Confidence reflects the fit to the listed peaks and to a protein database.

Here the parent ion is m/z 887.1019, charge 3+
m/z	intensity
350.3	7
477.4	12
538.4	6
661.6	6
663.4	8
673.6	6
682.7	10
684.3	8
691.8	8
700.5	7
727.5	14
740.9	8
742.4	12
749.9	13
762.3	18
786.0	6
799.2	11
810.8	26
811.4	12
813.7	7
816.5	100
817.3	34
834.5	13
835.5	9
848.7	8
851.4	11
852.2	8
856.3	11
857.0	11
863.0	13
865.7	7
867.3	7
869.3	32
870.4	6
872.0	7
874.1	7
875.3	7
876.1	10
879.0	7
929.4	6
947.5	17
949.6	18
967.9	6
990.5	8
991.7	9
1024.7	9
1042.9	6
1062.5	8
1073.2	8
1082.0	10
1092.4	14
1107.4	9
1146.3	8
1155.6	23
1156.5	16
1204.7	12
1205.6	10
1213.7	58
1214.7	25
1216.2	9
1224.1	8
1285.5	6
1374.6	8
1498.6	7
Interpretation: IVHFDDSKDEVNVVDNAVADKDSK, almost certain, 99%
Modified residues: none | Formula: C113H179N31O43 | Precursor mass error: +2.5 ppm | Intensity explained: 49% | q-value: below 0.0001 | Residues the ladder does not order: I1-V2, S7-V11, N16-A17, A19-D20, K21-D22, S23-K24
Fragment assignments: 477.4 is y4 | 663.4 is y6 +AD | 762.3 is y7 +V | 947.5 is y9 +NA | 1062.5 is y10 +D | 1374.6 is y13 +NVV | 1024.7 is y19++ | 1082.0 is y20++ +D | 1155.6 is y21++ +F | 1224.1 is y22++ +H | 350.3 is b3 +IVH | 727.5 is b6 +FDD | 1285.5 is b11 | 700.5 is b12++ +N | 1498.6 is b13 +V | 749.9 is b13++ | 857.0 is b15++ +VD | 949.6 is b17++ +NA | 1092.4 is b20++ +VAD | 1213.7 is b22++ +KD | 929.4 is y9-H2O | 1073.2 is y20-H2O++ | 740.9 is b13-H2O++ | 1204.7 is b22-H2O++ | 816.5 is y22+++ or y8-NH3

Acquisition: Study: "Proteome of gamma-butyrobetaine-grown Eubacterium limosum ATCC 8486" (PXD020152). Organism(s): Eubacterium limosum. Sample conditions: strain: ATCC 8486; genome: CP019962.1; material: cells; treatment: gamma-butyrobetaine as growth substrate; dose: 50 mM; medium: defined anaerobic low salt medium. Proteins were subjected to digestion with trypsin. The instrument was Orbitrap Fusion. The fragment scans are low resolution (about ±0.5 m/z).